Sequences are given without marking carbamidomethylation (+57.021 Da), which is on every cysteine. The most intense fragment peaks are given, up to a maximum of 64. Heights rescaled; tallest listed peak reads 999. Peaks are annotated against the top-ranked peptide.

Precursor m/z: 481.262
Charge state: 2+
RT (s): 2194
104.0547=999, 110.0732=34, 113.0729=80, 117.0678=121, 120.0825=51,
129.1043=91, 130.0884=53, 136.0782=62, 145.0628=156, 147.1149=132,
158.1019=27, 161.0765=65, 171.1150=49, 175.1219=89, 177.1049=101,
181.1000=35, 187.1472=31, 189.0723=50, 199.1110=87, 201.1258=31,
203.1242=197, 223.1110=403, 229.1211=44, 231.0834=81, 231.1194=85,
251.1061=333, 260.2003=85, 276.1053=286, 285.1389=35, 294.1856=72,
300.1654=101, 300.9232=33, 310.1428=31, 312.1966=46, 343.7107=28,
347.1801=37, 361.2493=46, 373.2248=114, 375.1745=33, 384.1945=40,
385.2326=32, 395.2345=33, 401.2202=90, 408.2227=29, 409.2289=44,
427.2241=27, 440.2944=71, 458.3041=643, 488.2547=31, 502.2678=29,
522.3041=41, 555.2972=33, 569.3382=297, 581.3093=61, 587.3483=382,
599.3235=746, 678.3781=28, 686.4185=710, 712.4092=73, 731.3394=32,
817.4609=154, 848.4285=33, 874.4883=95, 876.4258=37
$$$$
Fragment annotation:
104.0547 → immonium M
117.0678 → a2
129.1043 → y1-18
130.0884 → y1-17
145.0628 → b2
147.1149 → y1
161.0765 → internal GM-28
171.1150 → internal PT-28
181.1000 → internal PT-18
189.0723 → internal GM
199.1110 → internal PT
201.1258 → internal VE-28
203.1242 → internal MV-28
229.1211 → internal VE
231.1194 → internal MV
260.2003 → y2
276.1053 → b3
294.1856 → internal PTI-18
312.1966 → internal PTI
343.7107 → y6^2
347.1801 → a4
361.2493 → y3
375.1745 → b4
427.2241 → internal VEPT
440.2944 → y4-18
458.3041 → y4
569.3382 → y5-18
587.3483 → y5
686.4185 → y6
817.4609 → y7
874.4883 → y8
Interpretation: SGMVEPTIK
Confidence: 99%
Bonds covered: 8 of 8; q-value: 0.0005; Peptide ends: one end was not made by the enzyme; Order not shown by the fragments: none

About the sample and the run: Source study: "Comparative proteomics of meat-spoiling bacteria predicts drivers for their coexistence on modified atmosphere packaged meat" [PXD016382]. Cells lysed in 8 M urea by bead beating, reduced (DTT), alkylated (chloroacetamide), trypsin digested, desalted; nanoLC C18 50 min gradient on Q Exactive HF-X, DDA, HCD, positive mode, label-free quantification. The sample: material: bacterial cells; medium: meat simulation medium; time: exponential growth phase. For digestion, trypsin was used. The instrument in this experiment was Q Exactive HF-X; ions were fragmented by HCD.